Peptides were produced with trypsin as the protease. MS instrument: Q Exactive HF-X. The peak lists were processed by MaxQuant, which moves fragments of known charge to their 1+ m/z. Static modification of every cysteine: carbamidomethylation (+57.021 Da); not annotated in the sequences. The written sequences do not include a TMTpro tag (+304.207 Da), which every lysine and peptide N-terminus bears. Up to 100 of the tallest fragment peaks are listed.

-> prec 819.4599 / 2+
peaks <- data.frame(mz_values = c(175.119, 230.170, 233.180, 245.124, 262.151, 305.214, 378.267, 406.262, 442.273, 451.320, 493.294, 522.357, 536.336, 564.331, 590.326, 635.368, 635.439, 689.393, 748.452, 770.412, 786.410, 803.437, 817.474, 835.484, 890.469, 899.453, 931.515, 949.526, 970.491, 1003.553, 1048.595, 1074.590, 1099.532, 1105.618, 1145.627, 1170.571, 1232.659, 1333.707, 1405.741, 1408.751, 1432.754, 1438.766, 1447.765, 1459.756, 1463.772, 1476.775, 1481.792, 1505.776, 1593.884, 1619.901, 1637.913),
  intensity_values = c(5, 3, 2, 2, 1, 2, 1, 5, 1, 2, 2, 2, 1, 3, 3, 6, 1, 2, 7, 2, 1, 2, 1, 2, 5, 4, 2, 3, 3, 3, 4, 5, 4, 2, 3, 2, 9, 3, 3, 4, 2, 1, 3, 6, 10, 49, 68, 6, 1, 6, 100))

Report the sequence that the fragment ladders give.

The neutral mass of the precursor (m/z 819.4599, 2+) is 1636.905 Da.

With water plus a proton (19.018) as the starting point, the y ladder from the C-terminus reads:
y1 175.119: +156.101 = R
y2 262.151: +87.032 = S
y ion 590.326: +328.175 = an unassigned stretch
y ion 689.393: +99.067 = V
y ion 803.437: +114.044 = N
y ion 890.469: +87.032 = S
y ion 1003.553: +113.084 = L/I
y ion 1074.590: +71.037 = A
y ion 1145.627: +71.037 = A
y ion 1232.659: +87.032 = S
The whole peptide (MH+) lies 405.25 above the last y ion, matching T with the terminal +304.21

b ladder, read from the N-terminal end, beginning with a proton (1.007):
b1 406.262: +405.255 = T with the terminal +304.21
b2 493.294: +87.032 = S
b3 564.331: +71.037 = A
b4 635.368: +71.037 = A
b5 748.452: +113.084 = L/I
b6 835.484: +87.032 = S
b7 949.526: +114.042 = N
b8 1048.595: +99.069 = V
b9 1105.618: +57.023 = G

The complement of y 262.151 lies 271.15 from b 1105.618: an unassigned stretch

Together the steps give TSAALSNVG[gap 271.15]SR, with each open stretch written as its mass. L is written for L/I.

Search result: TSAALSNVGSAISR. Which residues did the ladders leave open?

Gap 271.15 -> SAI (271.153)
Peptide mass: 1636.907 Da (calculated).

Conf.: firm, 99%
Ions assigned: 175.119 = y1 +R, 262.151 = y2 +S, 590.326 = y6, 689.393 = y7 +V, 803.437 = y8 +N, 890.469 = y9 +S, 1003.553 = y10 +L, 1074.590 = y11 +A, 1145.627 = y12 +A, 1232.659 = y13 +S, 406.262 = b1 +T, 493.294 = b2 +S, 564.331 = b3 +A, 635.368 = b4 +A, 748.452 = b5 +L, 835.484 = b6 +S, 949.526 = b7 +N, 1048.595 = b8 +V, 1105.618 = b9 +G, 245.124 = y2-17, 786.410 = y8-17, 817.474 = b6-18, 931.515 = b7-18, 378.267 = a1, 536.336 = a3, 1637.913 = precursor, 305.214 = intact tag